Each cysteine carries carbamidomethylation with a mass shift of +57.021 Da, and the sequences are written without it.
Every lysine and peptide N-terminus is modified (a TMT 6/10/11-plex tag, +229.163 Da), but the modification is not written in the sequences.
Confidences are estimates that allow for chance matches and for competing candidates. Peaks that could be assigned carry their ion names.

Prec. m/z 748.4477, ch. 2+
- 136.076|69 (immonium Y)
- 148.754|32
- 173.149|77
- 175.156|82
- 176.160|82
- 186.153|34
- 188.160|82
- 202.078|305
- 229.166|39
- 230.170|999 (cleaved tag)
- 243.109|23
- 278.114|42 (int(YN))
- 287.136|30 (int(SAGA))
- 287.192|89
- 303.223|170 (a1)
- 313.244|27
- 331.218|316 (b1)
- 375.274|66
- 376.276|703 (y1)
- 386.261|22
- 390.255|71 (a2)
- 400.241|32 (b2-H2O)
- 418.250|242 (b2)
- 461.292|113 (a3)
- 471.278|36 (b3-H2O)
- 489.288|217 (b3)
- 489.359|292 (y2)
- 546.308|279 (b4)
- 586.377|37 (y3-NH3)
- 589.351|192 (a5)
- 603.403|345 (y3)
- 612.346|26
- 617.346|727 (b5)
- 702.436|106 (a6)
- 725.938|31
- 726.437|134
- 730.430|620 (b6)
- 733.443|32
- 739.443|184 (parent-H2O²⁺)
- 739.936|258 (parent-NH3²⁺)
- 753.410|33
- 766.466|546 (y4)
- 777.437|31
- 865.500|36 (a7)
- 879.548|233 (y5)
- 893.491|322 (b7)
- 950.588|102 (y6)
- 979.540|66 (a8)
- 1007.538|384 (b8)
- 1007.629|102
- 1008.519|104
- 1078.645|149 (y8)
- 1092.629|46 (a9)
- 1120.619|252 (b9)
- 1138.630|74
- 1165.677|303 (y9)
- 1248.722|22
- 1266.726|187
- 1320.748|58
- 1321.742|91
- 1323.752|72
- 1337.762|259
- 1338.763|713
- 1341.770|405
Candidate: TSAGAIYNIK
Chance of being right: 50%
Close rivals: TSAGALYNIK 50%
Mass alone cannot separate the I and L versions.
Measured neutral mass: 1494.881 Da

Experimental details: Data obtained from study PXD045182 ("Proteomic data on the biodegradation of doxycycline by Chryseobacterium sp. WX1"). Biological source: Chryseobacterium sp. P567. Recorded for this sample: strain: WX1; material: cells; time: 24 h; medium: doxycycline degradation medium. Protease used: trypsin. The instrument in this experiment was Orbitrap Exploris 480; ions were fragmented by HCD.